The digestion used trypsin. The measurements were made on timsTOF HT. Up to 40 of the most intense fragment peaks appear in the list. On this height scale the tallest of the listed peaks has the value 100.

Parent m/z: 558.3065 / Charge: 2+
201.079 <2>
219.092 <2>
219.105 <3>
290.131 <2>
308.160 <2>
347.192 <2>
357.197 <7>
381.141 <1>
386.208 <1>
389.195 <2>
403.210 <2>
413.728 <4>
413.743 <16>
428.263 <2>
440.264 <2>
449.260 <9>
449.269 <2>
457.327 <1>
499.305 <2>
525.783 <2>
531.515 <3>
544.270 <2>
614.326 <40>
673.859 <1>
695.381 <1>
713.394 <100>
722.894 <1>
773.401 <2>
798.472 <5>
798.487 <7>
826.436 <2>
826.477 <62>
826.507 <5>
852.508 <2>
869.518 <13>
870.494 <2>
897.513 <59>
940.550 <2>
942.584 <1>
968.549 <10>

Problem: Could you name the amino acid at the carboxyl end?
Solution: Glutamate, E.

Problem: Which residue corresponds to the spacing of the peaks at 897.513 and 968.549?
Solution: Gap: 71.036 | Match: alanine (A) | Residue mass: 71.037

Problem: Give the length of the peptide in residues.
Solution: 11 amino acid residues.

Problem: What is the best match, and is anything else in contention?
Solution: {"RVTAADVIAAE": 0.99}

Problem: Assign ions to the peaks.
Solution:
* 290.131 = y3
* 428.263 = b4
* 499.305 = b5
* 614.326 = b6
* 713.394 = b7
* 357.197 = b7²⁺
* 826.477 = b8
* 413.743 = b8²⁺
* 897.513 = b9
* 449.260 = b9²⁺
* 968.549 = b10
* 695.381 = b7-H2O
* 798.487 = a8
* 869.518 = a9
* 940.550 = a10